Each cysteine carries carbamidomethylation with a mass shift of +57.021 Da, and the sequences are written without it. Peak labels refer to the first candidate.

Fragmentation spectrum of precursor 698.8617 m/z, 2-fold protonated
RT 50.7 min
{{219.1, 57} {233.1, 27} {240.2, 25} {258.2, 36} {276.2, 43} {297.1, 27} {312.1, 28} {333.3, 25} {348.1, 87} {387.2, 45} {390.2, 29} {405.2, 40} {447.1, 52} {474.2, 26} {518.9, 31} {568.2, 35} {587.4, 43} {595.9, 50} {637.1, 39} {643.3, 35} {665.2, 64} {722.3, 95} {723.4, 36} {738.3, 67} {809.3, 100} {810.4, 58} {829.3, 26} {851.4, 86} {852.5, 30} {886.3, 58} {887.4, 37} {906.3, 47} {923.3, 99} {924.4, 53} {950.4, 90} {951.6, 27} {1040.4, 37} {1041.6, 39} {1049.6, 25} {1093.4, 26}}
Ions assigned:
- 219.1: b2
- 348.1: b3
- 447.1: b4
- 474.2: y4
- 637.1: y5
- 738.3: y6
- 851.4: y7
- 852.5: y7 iso1
- 923.3: b8
- 924.4: b8 iso1
- 950.4: y8
- 951.6: y8 iso1
- 1049.6: y9
ID: SMEVVLTYALDR
Posterior probability: 99%
Elemental formula: C61H101N15O20S | Theoretical neutral mass: 1395.7068 Da | Share of listed intensity explained: 39% | Bond coverage: 7 of 11 | From protein: Thioredoxin-like protein SkfH (skfH, O31430) | Species: Bacillus subtilis | Precursor neutral mass: 1395.709 Da | Order not shown by the fragments: S1-M2, A9-R12

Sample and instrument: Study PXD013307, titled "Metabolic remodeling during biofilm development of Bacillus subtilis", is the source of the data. Sample species: Bacillus subtilis subsp. subtilis NCIB 3610 = ATCC 6051 = DSM 10. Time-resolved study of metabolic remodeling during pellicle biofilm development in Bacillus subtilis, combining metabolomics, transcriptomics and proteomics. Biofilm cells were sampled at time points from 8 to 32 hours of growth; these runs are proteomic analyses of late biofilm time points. Sample details: strain: NCIB 3610; material: pellicle biofilm cells; time: 28 h. Proteins were proteolysed with trypsin. The fragments were produced by HCD. The fragment scans are low resolution (about ±0.5 m/z).